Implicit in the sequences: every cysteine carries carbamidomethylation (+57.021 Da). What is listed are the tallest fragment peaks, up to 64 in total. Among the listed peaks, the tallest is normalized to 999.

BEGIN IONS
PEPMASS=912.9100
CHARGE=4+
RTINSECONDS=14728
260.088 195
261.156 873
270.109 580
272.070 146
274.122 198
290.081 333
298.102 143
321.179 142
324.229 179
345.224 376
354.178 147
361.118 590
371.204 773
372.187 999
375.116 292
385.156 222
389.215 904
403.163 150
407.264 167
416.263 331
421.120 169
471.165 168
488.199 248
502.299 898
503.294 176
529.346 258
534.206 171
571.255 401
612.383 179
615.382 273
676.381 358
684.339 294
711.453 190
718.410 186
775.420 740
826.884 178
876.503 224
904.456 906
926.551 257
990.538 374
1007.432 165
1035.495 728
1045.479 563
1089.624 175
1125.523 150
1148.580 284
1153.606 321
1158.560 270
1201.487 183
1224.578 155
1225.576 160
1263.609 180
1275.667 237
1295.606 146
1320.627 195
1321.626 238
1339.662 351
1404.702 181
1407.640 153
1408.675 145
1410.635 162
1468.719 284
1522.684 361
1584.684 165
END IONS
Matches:
1. ACEPIIQNFCHDVADNQIDSGDLMECLIQNK selected as M+1 (confidence 0.40)
2. ACEPIIQNFCHDVADN(deam)QIDSGDLMECLIQNK (confidence 0.20)
3. ACEPIIQN(deam)FCHDVADNQIDSGDLMECLIQNK (confidence 0.10)
4. ACEPIIQNFCHDVADNQ(deam)IDSGDLMECLIQNK (confidence 0.10)
Taxon: Homo sapiens | Measured neutral mass: 3647.611 Da (M+1 peak)
Identified fragments for the first candidate:
y(2) +NK	261.16
y(3) +Q	389.22
y(4) +I	502.30
y(5) +L	615.38
y(6) +C	775.42
y(7) +E	904.46
y(8) +M	1035.50
y(9) +L	1148.58
y(10) +D	1263.61
y(11) +G	1320.63
y(13) +DS	1522.68
b(3) +ACE	361.12
b(5) +PI	571.26
b(6) +I	684.34
b(13)	1584.68
y(3)-H2O	371.20
y(3)-NH3	372.19
DSG internal	260.09
CE-H2O internal	272.07
CL internal	274.12
CE internal	290.08
PII internal	324.23
DSGD internal	375.12
ECL-H2O internal	385.16
ECL internal	403.16
MEC internal	421.12
LMEC internal	534.21
y(11) isotope	1321.63

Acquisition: Species of origin: Homo sapiens. Sample conditions: material: eutopic endometrial stromal cells; clinical group: control (no endometriosis); method: SILAC spike-in standard, Q Exactive LC-MS/MS. Proteins were cut into peptides with trypsin. Acquired with HCD fragmentation.